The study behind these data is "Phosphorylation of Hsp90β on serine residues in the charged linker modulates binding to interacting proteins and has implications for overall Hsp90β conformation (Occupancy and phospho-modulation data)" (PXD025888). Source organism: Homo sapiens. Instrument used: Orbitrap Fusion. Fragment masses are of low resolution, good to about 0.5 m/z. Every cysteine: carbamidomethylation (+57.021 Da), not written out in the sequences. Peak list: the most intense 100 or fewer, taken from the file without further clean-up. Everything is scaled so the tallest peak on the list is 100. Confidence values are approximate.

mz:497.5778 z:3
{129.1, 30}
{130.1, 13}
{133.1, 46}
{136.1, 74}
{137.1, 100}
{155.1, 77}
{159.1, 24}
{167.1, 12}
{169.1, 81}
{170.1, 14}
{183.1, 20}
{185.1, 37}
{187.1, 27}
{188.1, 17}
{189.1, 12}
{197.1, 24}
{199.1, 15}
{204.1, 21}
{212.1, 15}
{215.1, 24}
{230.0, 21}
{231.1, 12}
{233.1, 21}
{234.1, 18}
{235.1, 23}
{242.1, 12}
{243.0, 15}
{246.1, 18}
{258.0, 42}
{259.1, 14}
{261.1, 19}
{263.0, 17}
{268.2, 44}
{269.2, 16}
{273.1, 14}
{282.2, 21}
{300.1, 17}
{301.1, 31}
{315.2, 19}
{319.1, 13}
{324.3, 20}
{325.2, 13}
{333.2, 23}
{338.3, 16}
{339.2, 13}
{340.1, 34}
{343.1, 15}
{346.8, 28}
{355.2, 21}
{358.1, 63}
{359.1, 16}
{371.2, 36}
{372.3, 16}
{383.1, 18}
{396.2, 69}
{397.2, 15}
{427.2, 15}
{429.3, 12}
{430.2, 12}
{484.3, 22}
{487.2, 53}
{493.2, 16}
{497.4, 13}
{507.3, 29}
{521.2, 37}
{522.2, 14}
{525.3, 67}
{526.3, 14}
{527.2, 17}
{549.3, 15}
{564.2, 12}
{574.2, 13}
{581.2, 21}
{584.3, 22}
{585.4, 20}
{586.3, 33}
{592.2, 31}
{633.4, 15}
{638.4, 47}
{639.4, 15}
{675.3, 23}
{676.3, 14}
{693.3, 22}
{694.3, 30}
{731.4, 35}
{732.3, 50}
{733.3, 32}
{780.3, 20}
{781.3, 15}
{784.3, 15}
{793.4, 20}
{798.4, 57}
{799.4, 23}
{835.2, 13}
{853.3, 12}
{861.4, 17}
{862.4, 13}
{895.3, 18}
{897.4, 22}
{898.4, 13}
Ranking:
- GYHYATCLEGALK[Label:13C(6)15N(2)] (near certain, 99%)
Mods: a heavy SILAC label on K13
Molecular formula: C60[13C]6H99N15[15N]2O20S
Mass error: +0.0 ppm
Taxon: Homo sapiens
What each peak is:
mz,ion
136.1,imm. Y
137.1,y1-H2O
155.1,y1
261.1,b4(2+)
268.2,y2
339.2,y3
340.1,b3-H2O
358.1,b3
359.1,b3 isotope
396.2,y4
397.2,y4 isotope
427.2,b7(2+)
507.3,y5-H2O
521.2,b4
522.2,b4 isotope
525.3,y5
526.3,y5 isotope
574.2,b5-H2O
592.2,b5
638.4,y6
639.4,y6 isotope
693.3,b6
798.4,y7
799.4,y7 isotope
853.3,b7